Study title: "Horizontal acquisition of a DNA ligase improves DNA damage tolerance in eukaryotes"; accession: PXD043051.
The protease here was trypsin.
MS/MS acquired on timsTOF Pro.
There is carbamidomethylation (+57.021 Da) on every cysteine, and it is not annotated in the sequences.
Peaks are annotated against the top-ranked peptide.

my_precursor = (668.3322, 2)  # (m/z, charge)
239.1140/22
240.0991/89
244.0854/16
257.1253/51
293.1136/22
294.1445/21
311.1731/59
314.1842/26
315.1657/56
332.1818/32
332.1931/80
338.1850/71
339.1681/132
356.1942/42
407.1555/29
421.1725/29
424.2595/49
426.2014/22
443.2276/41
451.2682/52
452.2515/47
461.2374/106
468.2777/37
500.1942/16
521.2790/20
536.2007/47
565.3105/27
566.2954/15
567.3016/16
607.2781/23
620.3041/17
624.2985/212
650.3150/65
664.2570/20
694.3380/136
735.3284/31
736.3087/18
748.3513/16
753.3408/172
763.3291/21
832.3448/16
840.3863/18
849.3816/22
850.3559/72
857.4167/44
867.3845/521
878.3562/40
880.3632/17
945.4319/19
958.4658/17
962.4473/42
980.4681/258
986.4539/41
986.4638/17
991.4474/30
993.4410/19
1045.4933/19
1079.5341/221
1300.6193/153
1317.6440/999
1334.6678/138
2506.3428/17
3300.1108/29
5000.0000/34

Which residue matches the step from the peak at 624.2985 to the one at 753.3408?
Observed 129.0423, residue mass 129.0426, matched to glutamate (E).

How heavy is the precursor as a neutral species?
Result 1334.650 Da; calc: (m/z − 1.00728) × 2.

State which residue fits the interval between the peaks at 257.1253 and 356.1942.
The gap is 99.0689, which matches valine (V), residue mass 99.0684.

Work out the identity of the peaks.
239.1140 = b2-H2O; 240.0991 = b2-NH3; 257.1253 = b2; 293.1136 = internal EY; 314.1842 = y3-H2O; 315.1657 = y3-NH3; 332.1931 = y3; 338.1850 = b3-H2O; 339.1681 = b3-NH3; 356.1942 = b3; 407.1555 = internal NEY; 421.1725 = internal YEQ; 443.2276 = y4-H2O; 451.2682 = b4-H2O; 452.2515 = b4-NH3; 461.2374 = y4; 536.2007 = internal NEYE; 565.3105 = b5-H2O; 566.2954 = b5-NH3; 607.2781 = y5-NH3; 624.2985 = y5; 735.3284 = y6-H2O; 736.3087 = y6-NH3; 753.3408 = y6; 849.3816 = y7-H2O; 850.3559 = y7-NH3; 857.4167 = b7-H2O; 867.3845 = y7; 980.4681 = y8; 986.4539 = b8-H2O; 1079.5341 = y9

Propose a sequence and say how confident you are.
QQVINEYEQGK (confidence 99%)

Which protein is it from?
HTH cro/C1-type domain-containing protein (EDS130_LOCUS12750, A0A814DTY3, Adineta ricciae), residues 111 to 121; the same sequence is also encoded elsewhere (other genes: 1).

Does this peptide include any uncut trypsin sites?
No, none.